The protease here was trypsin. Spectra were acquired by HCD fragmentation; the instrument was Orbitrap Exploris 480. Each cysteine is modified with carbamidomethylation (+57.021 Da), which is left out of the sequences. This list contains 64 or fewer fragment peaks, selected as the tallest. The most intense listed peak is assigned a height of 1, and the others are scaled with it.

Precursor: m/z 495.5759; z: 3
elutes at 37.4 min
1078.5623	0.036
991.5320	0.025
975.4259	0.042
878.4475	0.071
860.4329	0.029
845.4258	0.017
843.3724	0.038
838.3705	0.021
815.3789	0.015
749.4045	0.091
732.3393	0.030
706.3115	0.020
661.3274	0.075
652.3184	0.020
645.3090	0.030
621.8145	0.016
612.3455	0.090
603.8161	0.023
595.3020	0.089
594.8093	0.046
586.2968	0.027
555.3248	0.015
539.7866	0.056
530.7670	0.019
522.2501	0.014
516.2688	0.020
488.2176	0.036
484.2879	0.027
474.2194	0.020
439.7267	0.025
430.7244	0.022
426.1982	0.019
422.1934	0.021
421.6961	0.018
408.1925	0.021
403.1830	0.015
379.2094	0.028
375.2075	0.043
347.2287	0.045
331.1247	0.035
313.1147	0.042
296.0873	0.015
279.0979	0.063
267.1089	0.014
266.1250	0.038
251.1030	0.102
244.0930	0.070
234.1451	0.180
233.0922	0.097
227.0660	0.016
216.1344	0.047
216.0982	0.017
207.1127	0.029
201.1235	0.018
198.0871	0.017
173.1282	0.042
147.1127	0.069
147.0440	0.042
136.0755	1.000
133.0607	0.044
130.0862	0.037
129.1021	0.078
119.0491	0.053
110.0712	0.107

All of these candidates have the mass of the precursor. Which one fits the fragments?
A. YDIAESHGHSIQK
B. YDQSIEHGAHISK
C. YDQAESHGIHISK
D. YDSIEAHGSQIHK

Answer: B

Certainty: secure
Fragment matches: imm. H = 110.0712; y_1-H2O = 129.1021; y_1-NH3 = 130.0862; imm. Y = 136.0755; y_1 = 147.1127; int(SI-CO) = 173.1282; int(QS-H2O) = 198.0871; int(SI) = 201.1235; int(QS) = 216.0982; y_2-H2O = 216.1344; y_2 = 234.1451; int(DQ) = 244.0930; a_2 = 251.1030; int(HGA) = 266.1250; int(EH) = 267.1089; b_2 = 279.0979; int(DQS-H2O) = 313.1147; int(DQS) = 331.1247; y_3 = 347.2287; y_7^2 = 375.2075; int(GAHI) = 379.2094; int(HGAH) = 403.1830; y_8-H2O^2 = 430.7244; y_8^2 = 439.7267; y_4 = 484.2879; y_10^2 = 539.7866; y_5 = 555.3248; y_11-H2O^2 = 594.8093; y_11-NH3^2 = 595.3020; y_11^2 = 603.8161; y_6 = 612.3455; y_12-H2O^2 = 652.3184; y_12^2 = 661.3274; y_7 = 749.4045; y_8-H2O = 860.4329; y_8 = 878.4475; y_9 = 991.5320; y_10 = 1078.5623